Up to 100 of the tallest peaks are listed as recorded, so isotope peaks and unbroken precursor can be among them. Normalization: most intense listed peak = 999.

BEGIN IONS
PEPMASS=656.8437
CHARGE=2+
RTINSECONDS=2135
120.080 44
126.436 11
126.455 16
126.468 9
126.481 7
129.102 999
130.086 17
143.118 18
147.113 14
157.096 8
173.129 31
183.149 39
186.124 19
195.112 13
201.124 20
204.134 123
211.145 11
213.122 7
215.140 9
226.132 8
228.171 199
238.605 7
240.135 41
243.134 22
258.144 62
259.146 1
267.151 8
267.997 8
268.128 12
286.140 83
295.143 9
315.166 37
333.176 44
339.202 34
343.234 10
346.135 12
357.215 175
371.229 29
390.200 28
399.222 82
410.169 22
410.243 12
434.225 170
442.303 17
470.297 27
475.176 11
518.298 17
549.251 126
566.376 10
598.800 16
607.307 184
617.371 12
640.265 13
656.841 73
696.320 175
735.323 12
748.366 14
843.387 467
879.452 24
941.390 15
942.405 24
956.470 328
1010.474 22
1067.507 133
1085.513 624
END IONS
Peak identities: 120.080 immonium F | 129.102 y1-H2O | 130.086 y1-NH3 | 147.113 y1 | 186.124 y2-H2O | 204.134 y2 | 211.145 b2-NH3 | 215.140 int(EI-CO) | 228.171 b2 | 240.135 int(KE-H2O) | 243.134 int(EI) | 258.144 int(KE) | 259.146 int(KE) M+1 | 267.151 int(FF-CO) | 295.143 int(FF) | 315.166 y3-H2O | 333.176 y3 | 339.202 b3-H2O | 357.215 b3 | 371.229 int(KEI) | 390.200 int(EIF) | 410.169 int(FFD) | 434.225 y4 | 442.303 a4 | 470.297 b4 | 518.298 int(KEIF) | 549.251 y5 | 598.800 y10-NH3++ | 607.307 y10++ | 617.371 b5 | 656.841 precursor++ | 696.320 y6 | 843.387 y7 | 879.452 b7 | 956.470 y8 | 1067.507 y9-H2O | 1085.513 y9
Top candidate: VKEIFFDTEGK
Conf.: very high, 99%
Molecular formula: C61H93N13O19
Theoretical neutral mass: 1311.6711 Da
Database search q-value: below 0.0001
From protein: Xylosidase/arabinosidase (SMACR_06817, A0A8S8ZLJ4)
Neutral mass: 1311.673 Da
Order not fixed by the main ion series: none

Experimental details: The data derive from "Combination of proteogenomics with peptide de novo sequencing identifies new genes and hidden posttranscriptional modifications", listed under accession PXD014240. The origin of the sample is Sordaria macrospora. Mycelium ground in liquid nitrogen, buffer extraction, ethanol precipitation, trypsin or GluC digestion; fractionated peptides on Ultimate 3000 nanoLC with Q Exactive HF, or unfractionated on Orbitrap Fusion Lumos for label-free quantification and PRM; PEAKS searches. The sample: strain: R19027 (wild type); genotype: wild type; genome: PRJNA391581; material: mycelium; time: 7 days; medium: BMM liquid medium; method: trypsin digestion, pH 8. Proteolytic enzyme: trypsin.